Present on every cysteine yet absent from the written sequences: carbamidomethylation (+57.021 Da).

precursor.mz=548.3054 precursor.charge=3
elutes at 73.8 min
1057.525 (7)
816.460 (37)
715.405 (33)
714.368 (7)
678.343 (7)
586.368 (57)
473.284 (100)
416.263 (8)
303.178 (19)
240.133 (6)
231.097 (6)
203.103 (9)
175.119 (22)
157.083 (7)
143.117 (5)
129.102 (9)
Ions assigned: y1 +R (175.12); y2 +Q (303.18); y3 +I (416.26); y4 +G (473.28); y5 +L (586.37); y6 +E (715.41); y7 +T (816.46); b6 (714.37); b2-H2O (240.13); internal TE-CO (203.10); internal TE (231.10)
Potential peptides:
1. EKVDEILTELGIQR [99%]
PTMs: none | Chemical formula: C71H123N19O25 | Precursor mass error: +0.4 ppm | Matched intensity: 90% | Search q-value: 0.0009 | Neutral mass: 1641.894 Da | Residues the ladder does not order: E1-I6

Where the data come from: The sample: organism: Medusavirus; material: purified virus particles; extract: whole virion proteins, tryptic digest; genome: AP018495. Protease for the digest: trypsin. Recorded on Q Exactive Plus.